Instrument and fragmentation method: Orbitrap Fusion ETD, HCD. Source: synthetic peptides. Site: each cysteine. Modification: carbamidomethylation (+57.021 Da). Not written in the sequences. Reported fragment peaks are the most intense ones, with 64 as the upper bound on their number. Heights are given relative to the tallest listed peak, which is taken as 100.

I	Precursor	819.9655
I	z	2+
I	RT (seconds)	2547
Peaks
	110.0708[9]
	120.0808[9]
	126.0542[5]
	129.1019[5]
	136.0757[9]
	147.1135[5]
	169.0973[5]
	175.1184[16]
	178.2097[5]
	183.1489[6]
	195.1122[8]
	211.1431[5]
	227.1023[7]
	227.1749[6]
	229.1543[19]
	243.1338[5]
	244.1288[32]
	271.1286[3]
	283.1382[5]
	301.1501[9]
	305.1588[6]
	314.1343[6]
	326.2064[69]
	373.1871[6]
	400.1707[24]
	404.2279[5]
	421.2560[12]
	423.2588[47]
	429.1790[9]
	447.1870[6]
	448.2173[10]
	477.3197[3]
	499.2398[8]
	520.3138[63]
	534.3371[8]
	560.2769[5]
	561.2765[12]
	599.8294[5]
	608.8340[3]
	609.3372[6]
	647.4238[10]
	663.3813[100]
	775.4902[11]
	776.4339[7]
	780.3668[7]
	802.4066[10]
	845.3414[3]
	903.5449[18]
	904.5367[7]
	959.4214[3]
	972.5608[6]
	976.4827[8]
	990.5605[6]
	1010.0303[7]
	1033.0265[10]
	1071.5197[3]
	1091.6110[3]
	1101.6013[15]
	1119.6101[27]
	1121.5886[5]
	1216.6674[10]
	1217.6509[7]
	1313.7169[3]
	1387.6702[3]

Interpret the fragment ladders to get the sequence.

Neutral precursor mass: 1637.916 Da, from m/z 819.9655 at charge 2+.

y ladder (C-terminus first), start = water + proton (19.018):
y2 229.1543: +210.1365 = a gap that could be L/I + P
y3 326.2064: +97.0521 = P
y4 423.2588: +97.0524 = P
y5 520.3138: +97.0550 = P
Spacing between the final y ion and MH+: 1118.61 = a gap (residues unknown)

b series read N-terminus first; origin at a proton (1.007):
b2 227.1749: +226.1676 = a gap consistent with L/I + L/I
b4 477.3197: +250.1448 = a gap that could be H + L/I
b5 534.3371: +57.0174 = G
b6 647.4238: +113.0867 = L/I
b7 775.4902: +128.0664 = Q
b(n) 903.5449: +128.0547 = a gap that could be Q, or A + G
b(n) 990.5605: +87.0156 = S
b(n) 1119.6101: +129.0496 = E
b(n) 1216.6674: +97.0573 = P
b(n) 1313.7169: +97.0495 = P
Spacing between the final b ion and MH+ minus water: 307.20 = a gap (residues unknown)

Result: {226.1676}{250.1448}GLQ{128.0547}SEPPP{210.1365}, incomplete where a mass is shown. Read L as L or I.

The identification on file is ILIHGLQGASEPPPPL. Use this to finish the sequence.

IL weighs 226.168, for the gap of 226.1676.
IH weighs 250.143, for the gap of 250.1448.
GA weighs 128.059, for the gap of 128.0547.
PL weighs 210.137, for the gap of 210.1365.
Total: 1637.914 Da calculated, 1637.916 Da from the precursor.

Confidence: almost certain, 99%
Identified fragments: 110.07 = Imm-H, 195.11 = int PP, 211.14 = y2-H2O, 227.10 = int EP, 227.17 = b2, 229.15 = y2, 314.13 = int SEP, 326.21 = y3, 421.26 = int LIHG, 423.26 = y4, 477.32 = b4, 520.31 = y5, 534.34 = b5, 599.83 = b12-H2O(2+), 608.83 = b12(2+), 647.42 = b6, 775.49 = b7, 903.54 = b9, 904.54 = b9 isotope, 972.56 = b10-H2O, 990.56 = b10, 1091.61 = a11, 1101.60 = b11-H2O, 1119.61 = b11, 1216.67 = b12, 1217.65 = b12 isotope, 1313.72 = b13